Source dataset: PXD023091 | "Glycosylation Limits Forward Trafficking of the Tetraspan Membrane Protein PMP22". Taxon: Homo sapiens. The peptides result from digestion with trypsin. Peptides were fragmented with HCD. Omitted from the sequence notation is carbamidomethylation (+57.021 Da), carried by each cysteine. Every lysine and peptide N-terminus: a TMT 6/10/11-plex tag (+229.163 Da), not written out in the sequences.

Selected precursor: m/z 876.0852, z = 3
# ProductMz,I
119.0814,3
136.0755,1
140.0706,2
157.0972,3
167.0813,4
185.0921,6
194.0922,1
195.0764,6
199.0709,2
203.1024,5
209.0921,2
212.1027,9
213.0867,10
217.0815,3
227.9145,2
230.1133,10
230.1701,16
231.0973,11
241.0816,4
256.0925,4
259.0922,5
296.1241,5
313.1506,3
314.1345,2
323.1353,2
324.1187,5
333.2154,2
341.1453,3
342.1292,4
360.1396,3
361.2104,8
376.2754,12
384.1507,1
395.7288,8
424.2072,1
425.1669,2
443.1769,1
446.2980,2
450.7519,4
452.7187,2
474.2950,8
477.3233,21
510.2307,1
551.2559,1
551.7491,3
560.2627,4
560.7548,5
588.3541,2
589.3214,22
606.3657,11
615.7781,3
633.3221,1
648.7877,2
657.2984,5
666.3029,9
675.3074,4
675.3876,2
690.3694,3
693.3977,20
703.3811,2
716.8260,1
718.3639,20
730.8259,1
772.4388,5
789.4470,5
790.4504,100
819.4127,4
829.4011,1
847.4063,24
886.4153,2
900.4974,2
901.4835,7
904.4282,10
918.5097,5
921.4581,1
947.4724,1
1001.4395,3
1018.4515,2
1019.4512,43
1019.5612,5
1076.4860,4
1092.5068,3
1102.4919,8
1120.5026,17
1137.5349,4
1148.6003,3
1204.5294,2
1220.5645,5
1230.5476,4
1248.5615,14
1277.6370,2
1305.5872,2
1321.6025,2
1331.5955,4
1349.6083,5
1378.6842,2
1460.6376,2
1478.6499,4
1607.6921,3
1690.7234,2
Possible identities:
  MLDEEGDTQTEETQPSETK (0.99)
Modifications: only the fixed ones
Molecular formula: C102[13C]8H178N24[15N]2O45S
Mass error: -1.2 ppm
Matched intensity: 84%
Bonds covered: 18 of 18
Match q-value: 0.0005
Protein match: Eukaryotic translation initiation factor 2 subunit 2 (EIF2S2, P20042)
Protein positions: 24-42
Species: Homo sapiens
Cleavage: one end was not made by the enzyme
Order taken from the database: none
Peak annotations: 376.2754 is y1 | 477.3233 is y2 | 606.3657 is y3 | 693.3977 is y4 | 790.4504 is y5 | 395.7288 is y5++ | 918.5097 is y6 | 1019.5612 is y7 | 1148.6003 is y8 | 1277.6370 is y9 | 1378.6842 is y10 | 361.2104 is b1 | 474.2950 is b2 | 589.3214 is b3 | 718.3639 is b4 | 847.4063 is b5 | 904.4282 is b6 | 1019.4512 is b7 | 1120.5026 is b8 | 1248.5615 is b9 | 1349.6083 is b10 | 1478.6499 is b11 | 1607.6921 is b12 | 588.3541 is y3-H2O | 675.3876 is y4-H2O | 772.4388 is y5-H2O | 900.4974 is y6-H2O | 901.4835 is y6-NH3 | 450.7519 is y6-H2O++ | 829.4011 is b5-H2O | 886.4153 is b6-H2O | 1001.4395 is b7-H2O | 1102.4919 is b8-H2O | 1230.5476 is b9-H2O | 1331.5955 is b10-H2O | 1460.6376 is b11-H2O | 1690.7234 is b13-H2O | 333.2154 is a1 | 446.2980 is a2 | 690.3694 is a4 | 819.4127 is a5 | 1092.5068 is a8 | 1220.5645 is a9 | 157.0972 is int(PS-CO) | 167.0813 is int(PS-H2O) | 185.0921 is int(PS) | 199.0709 is int(DT-H2O) | 203.1024 is int(TE-CO) | 212.1027 is int(TQ-H2O) | 213.0867 is int(TE-H2O) | 217.0815 is int(DT) | 230.1133 is int(TQ) | 231.0973 is int(TE) | 241.0816 is int(EE-H2O) | 259.0922 is int(EE) | 296.1241 is int(PSE-H2O) | 313.1506 is int(QPS) | 314.1345 is int(PSE) | 342.1292 is int(TEE-H2O) | 360.1396 is int(TEE) | 230.1701 is tag ion